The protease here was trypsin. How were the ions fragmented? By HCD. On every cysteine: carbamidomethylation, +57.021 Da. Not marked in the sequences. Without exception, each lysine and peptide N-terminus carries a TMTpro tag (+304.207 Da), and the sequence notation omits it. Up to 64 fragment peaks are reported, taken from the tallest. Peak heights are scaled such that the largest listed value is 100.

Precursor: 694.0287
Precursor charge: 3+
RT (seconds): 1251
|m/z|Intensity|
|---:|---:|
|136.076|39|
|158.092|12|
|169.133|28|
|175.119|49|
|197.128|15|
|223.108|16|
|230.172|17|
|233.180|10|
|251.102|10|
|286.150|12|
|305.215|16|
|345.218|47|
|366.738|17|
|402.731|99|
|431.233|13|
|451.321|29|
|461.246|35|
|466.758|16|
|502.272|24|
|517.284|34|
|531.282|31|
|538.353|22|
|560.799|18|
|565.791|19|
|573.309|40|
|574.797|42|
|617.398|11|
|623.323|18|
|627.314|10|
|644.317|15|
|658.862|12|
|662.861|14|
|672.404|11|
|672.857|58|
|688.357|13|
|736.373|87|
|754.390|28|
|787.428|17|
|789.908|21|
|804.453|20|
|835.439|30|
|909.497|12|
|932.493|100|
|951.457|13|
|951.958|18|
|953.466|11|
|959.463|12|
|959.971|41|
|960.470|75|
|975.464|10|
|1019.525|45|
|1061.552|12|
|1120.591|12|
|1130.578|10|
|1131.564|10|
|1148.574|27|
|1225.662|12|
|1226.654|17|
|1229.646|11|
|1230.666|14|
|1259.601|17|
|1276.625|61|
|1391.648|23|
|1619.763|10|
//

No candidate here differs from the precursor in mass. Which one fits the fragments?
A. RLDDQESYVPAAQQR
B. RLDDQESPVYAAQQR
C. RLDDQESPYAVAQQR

Answer: B
Compare the matched b and y ions: 19 for A, 23 for B and 19 for C.

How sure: 0.99
Annotation: 175.119 y_1 +R | 431.233 y_3 +QQ | 502.272 y_4 +A | 573.309 y_5 +A | 736.373 y_6 +Y | 835.439 y_7 +V | 932.493 y_8 +P | 1019.525 y_9 +S | 1276.625 y_11 +QE | 1391.648 y_12 +D | 1619.763 y_14 +LD | 345.218 b_3(2+) +RLD | 804.453 b_4 +D | 402.731 b_4(2+) | 466.758 b_5(2+) +Q | 1061.552 b_6 +E | 531.282 b_6(2+) | 1148.574 b_7 +S | 574.797 b_7(2+) | 623.323 b_8(2+) +P | 672.857 b_9(2+) +V | 754.390 b_10(2+) +Y | 789.908 b_11(2+) +A | 158.092 y_1-NH3 | 286.150 y_2-NH3 | 1259.601 y_11-NH3 | 672.404 b_3-NH3 | 787.428 b_4-NH3 | 1130.578 b_7-H2O | 1131.564 b_7-NH3 | 565.791 b_7-H2O(2+) | 1120.591 a_7 | 688.357 prec-NH3(3+) | 169.133 int. PV-CO | 197.128 int. PV | 136.076 Imm-Y | 305.215 cleaved tag